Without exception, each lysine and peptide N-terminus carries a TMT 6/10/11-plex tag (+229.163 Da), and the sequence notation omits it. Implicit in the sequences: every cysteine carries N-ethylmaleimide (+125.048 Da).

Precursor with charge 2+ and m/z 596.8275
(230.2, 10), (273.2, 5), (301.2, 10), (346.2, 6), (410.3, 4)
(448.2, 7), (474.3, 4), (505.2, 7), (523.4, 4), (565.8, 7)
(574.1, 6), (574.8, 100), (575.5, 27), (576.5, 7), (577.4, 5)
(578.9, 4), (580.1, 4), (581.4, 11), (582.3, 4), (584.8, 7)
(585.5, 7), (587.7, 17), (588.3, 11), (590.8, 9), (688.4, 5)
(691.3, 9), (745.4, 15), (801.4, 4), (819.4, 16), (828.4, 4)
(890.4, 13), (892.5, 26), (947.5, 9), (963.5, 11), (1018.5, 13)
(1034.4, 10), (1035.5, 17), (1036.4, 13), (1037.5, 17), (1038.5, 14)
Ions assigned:
ion	m/z
a1+	273.2
b1+	301.2
b2+	448.2
b3+	505.2
p-H2O++	587.7
y6+	688.4
b4+	691.3
y7+	745.4
b5-H2O+	801.4
b5+	819.4
b6+	890.4
y8+	892.5
b7+	947.5
b8+	1018.5
First choice: AFGWQAGAR [very high, 99%]
Chemical formula: C52[13C]4H82N15[15N]O13 | Calculated monoisotopic mass: 1191.6352 Da | Intensity explained: 33% | Bonds covered: 8 of 8 | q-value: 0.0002 | Protein match: Progestin and adipoQ receptor family member 4 (Paqr4, Q9JJE4) | Position in protein: 176-184 | Taxon: Mus musculus | Neutral mass: 1191.640 Da | Order taken from the database: none

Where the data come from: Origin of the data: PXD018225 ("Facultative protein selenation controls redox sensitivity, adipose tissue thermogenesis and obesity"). Sample origin: Mus musculus. Protease for the digest: trypsin. MS2 spectra: CID, acquired on LTQ Orbitrap Velos. MS2 resolution: low (0.5 m/z tolerance).